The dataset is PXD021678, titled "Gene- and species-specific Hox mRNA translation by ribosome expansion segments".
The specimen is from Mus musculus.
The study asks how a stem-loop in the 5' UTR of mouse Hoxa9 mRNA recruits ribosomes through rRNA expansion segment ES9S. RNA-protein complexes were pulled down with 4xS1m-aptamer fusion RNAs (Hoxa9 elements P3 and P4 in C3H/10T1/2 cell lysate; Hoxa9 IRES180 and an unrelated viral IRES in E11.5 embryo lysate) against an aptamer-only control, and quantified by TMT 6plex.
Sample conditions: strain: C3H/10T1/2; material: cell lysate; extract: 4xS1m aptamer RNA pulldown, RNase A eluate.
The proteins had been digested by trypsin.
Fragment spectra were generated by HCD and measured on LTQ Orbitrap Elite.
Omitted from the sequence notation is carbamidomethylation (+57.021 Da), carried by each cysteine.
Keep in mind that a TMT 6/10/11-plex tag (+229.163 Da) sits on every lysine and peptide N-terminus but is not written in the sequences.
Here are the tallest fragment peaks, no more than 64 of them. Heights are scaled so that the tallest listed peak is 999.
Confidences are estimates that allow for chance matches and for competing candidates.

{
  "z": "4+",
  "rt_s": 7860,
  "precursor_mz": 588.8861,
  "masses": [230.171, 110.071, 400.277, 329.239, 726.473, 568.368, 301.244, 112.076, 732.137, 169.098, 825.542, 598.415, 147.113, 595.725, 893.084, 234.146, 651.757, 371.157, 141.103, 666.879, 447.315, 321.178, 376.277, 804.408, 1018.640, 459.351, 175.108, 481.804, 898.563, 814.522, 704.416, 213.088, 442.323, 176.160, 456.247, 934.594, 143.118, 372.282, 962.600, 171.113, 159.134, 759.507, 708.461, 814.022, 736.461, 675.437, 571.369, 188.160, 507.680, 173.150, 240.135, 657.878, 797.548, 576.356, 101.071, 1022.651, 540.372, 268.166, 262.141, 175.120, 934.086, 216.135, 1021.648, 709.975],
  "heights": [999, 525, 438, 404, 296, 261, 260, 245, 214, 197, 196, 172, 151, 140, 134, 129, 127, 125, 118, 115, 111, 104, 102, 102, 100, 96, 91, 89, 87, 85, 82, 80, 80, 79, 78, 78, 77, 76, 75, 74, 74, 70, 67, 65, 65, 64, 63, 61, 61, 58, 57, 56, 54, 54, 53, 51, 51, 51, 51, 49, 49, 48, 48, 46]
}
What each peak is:
  101.071 Imm-Q
  230.171 whole tag
  240.135 int APA
  268.166 int PAV
  301.244 a1
  329.239 b1
  372.282 a2
  376.277 y1
  400.277 b2
  447.315 y2
  540.372 a4
  568.368 b4
  576.356 y3
  595.725 y10(3+)
  651.757 y12(3+)
  675.437 y13(3+)
  704.416 y4
  708.461 a6
  709.975 y6(2+)
  736.461 b6
  759.507 y7(2+)
  893.084 y10(2+)
  934.594 b8
Leading candidate: VAPAPAVVKKQEAK
Chance of being right: 99%
Elemental formula: C97[13C]16H194N22[15N]4O26; Calculated monoisotopic mass: 2351.5076 Da; Precursor error: +3.3 ppm; Bond coverage: 10 of 13; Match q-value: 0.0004; Protein match: Large ribosomal subunit protein eL8 (Rpl7a, P12970); Residues: 12-25; Taxon: Mus musculus; Precursor neutral mass: 2351.515 Da